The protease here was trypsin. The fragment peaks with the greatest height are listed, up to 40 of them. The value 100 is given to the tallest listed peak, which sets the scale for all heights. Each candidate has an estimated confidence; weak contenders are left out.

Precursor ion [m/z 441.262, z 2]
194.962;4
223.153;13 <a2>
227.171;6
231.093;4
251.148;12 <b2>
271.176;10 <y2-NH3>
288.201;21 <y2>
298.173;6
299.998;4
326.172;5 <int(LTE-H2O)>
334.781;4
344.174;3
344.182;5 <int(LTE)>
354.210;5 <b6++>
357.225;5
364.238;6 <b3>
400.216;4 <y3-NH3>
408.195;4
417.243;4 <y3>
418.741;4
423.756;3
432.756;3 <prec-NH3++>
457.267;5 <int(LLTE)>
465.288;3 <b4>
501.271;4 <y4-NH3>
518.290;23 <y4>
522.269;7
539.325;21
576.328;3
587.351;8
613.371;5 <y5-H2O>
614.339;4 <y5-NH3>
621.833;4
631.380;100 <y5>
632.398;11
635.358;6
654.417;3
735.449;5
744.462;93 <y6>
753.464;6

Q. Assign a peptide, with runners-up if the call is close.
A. HLLTEIR - 0.99

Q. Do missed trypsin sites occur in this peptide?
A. None.

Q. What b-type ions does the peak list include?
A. b2, b3, b4 and b6.